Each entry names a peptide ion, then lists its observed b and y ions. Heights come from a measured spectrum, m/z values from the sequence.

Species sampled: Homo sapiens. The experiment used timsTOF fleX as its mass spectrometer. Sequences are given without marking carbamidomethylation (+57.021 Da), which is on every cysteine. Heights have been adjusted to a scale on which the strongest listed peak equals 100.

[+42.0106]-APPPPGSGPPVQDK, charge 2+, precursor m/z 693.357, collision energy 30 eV
646.320[76] "b(7)";683.372[53] "y(6)";703.341[100] "b(8)"
740.394[61] "y(7)";996.515[47] "b(11)";1124.573[84] "b(12)"

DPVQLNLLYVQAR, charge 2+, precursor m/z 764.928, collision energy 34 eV
473.283[41] "y(4)";553.298[51] "b(5)";636.346[80] "y(5)"
667.341[77] "b(6)";749.430[56] "y(6)";780.425[48] "b(7)"
862.515[11] "y(7)";893.509[28] "b(8)";976.557[69] "y(8)"
1089.641[100] "y(9)";1155.641[23] "b(10)";1217.700[41] "y(10)"

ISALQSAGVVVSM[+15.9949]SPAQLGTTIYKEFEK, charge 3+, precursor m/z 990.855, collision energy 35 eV
385.245[52] "b(4)";513.303[100] "b(5)";664.858[70] "y(11)^2+"
671.372[73] "b(7)";827.462[26] "b(9)";843.425[53] "y(6)"
856.449[72] "y(15)^2+";926.531[33] "b(10)";929.966[38] "y(16)^2+"
973.482[22] "y(17)^2+";1023.017[51] "y(18)^2+";1072.551[59] "y(19)^2+"
1112.631[18] "b(12)";1122.085[37] "y(20)^2+";1150.596[94] "y(21)^2+"
1210.149[37] "b(24)^2+";1229.630[22] "y(23)^2+";1350.202[37] "y(25)^2+"

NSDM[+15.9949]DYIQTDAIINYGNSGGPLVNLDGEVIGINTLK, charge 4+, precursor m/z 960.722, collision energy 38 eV
429.276[100] "y(8)^2+";588.372[66] "y(5)";645.393[49] "y(6)"
742.235[68] "b(6)";758.477[73] "y(7)";847.988[58] "y(16)^2+"
855.319[44] "b(7)";857.545[99] "y(8)";986.588[42] "y(9)"
1043.609[43] "y(10)";1084.425[27] "b(9)";1115.589[59] "y(22)^2+"
1172.611[57] "y(23)^2+";1229.153[48] "y(24)^2+";1271.721[46] "y(12)"
1383.573[12] "b(12)"

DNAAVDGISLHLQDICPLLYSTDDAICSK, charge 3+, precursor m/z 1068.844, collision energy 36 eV
394.175[41] "y(3)";507.260[71] "y(4)";586.247[46] "b(6)"
693.324[30] "y(6)";725.352[69] "b(14)^2+";741.861[68] "y(13)^2+"
756.352[47] "b(8)";781.894[49] "b(15)^2+";808.351[43] "y(7)"
821.876[100] "y(14)^2+";861.909[75] "b(16)^2+";909.398[34] "y(8)"
935.932[75] "y(16)^2+";966.978[49] "b(18)^2+";996.430[60] "y(9)"
1023.520[38] "b(19)^2+";1093.527[47] "b(11)";1105.052[49] "b(20)^2+"
1148.568[50] "b(21)^2+";1159.494[12] "y(10)";1181.574[39] "y(20)^2+"
1256.605[31] "b(23)^2+";1272.578[34] "y(11)";1349.637[68] "b(25)^2+"
1367.657[47] "y(24)^2+";1406.179[87] "b(26)^2+";1452.709[49] "y(26)^2+"
1482.714[23] "y(13)";1562.781[46] "b(15)"

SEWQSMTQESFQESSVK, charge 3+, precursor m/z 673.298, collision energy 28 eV
412.711[100] "y(7)^2+";420.245[64] "y(4)";531.220[44] "b(4)"
549.288[58] "y(5)";618.252[49] "b(5)";635.302[71] "y(11)^2+"
677.346[55] "y(6)";700.822[80] "y(12)^2+";749.292[100] "b(6)"
808.367[78] "y(14)^2+";824.415[45] "y(7)";850.340[60] "b(7)"
911.447[64] "y(8)";978.399[36] "b(8)";1040.490[45] "y(9)"
1107.441[47] "b(9)";1168.548[11] "y(10)";1487.668[14] "y(13)"

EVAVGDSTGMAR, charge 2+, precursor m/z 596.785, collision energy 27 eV
300.155[64] "b(3)";399.224[78] "b(4)";434.218[25] "y(4)"
535.266[57] "y(5)";571.272[67] "b(6)";622.298[46] "y(6)"
737.325[63] "y(7)";794.346[100] "y(8)";893.415[53] "y(9)"
947.414[51] "b(10)";964.452[48] "y(10)";1063.520[60] "y(11)"

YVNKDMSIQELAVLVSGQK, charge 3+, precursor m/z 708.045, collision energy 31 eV
263.139[33] "b(2)";401.245[53] "y(8)^2+";419.225[83] "y(4)"
457.787[82] "y(9)^2+";505.277[12] "b(4)";518.293[92] "y(5)"
540.263[75] "b(9)^2+";586.338[82] "y(11)^2+";604.784[70] "b(10)^2+"
620.304[22] "b(5)";631.377[92] "y(6)";661.326[98] "b(11)^2+"
686.396[54] "y(13)^2+";696.845[60] "b(12)^2+";730.446[69] "y(7)"
746.379[99] "b(13)^2+";751.344[13] "b(6)";801.483[100] "y(8)"
802.921[24] "b(14)^2+";809.429[69] "y(15)^2+";838.376[84] "b(7)"
914.567[75] "y(9)";930.498[82] "y(17)^2+";951.460[66] "b(8)"
1043.609[66] "y(10)";1079.519[11] "b(9)";1171.668[76] "y(11)"
1208.562[99] "b(10)"

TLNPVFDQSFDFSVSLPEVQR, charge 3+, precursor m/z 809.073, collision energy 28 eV
303.178[44] "y(2)";402.246[73] "y(3)";507.783[69] "y(9)^2+"
525.303[33] "b(5)";531.289[43] "y(4)";581.317[100] "y(10)^2+"
628.341[75] "y(5)";672.372[42] "b(6)";712.364[75] "y(12)^2+"
741.425[77] "y(6)";787.398[48] "b(7)";828.457[85] "y(7)"
915.457[42] "b(8)";927.526[18] "y(8)";950.957[73] "y(16)^2+"
1014.558[34] "y(9)";1049.018[66] "y(18)^2+";1106.039[77] "y(19)^2+"
1149.557[45] "b(10)";1161.626[65] "y(10)";1264.584[38] "b(11)"
1498.685[42] "b(13)"